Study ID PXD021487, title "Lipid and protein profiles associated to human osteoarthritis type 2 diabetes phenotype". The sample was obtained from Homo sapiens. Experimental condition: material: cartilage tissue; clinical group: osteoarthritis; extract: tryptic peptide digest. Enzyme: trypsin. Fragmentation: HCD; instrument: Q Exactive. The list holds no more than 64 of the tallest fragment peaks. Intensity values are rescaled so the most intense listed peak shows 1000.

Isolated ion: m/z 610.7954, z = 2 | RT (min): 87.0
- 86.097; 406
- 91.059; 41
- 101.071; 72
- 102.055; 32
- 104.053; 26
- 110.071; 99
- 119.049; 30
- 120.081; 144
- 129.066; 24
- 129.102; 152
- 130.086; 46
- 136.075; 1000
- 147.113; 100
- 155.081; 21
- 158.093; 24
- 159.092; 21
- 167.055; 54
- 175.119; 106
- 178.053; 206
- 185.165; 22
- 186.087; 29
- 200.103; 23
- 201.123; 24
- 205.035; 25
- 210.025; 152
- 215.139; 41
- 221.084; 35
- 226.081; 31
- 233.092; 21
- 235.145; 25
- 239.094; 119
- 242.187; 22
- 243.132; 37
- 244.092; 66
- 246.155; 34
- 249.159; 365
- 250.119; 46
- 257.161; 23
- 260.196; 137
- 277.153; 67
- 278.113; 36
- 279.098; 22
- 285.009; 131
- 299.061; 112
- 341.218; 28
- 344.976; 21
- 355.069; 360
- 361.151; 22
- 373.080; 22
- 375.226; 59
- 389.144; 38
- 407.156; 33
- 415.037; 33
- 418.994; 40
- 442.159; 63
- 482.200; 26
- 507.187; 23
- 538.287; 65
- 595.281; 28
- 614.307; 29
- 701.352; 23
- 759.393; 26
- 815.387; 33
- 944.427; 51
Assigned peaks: immonium L/I (86.097); immonium E (102.055); y1-H2O (129.102); y1-NH3 (130.086); immonium Y (136.075); y1 (147.113); internal LE-CO (215.139); internal EN-H2O (226.081); y2-H2O (242.187); internal LE (243.132); internal EN (244.092); a2 (249.159); internal NY-CO (250.119); y2 (260.196); b2 (277.153); internal NY (278.113); internal YD (279.098); y3 (375.226); internal ENY-H2O (389.144); internal ENY (407.156); internal YYD (442.159); y4 (538.287); y5 (701.352); y6 (815.387); y7 (944.427)
Candidate peptides: {"YLENYYDLK": "high, 99%"}
Elemental formula: C58H81N11O18; Precursor error: +0.1 ppm; Share of listed intensity explained: 56%; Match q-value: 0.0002; Organism: Homo sapiens; Precursor neutral mass: 1219.576 Da; Residues the ladder does not order: Y1-L2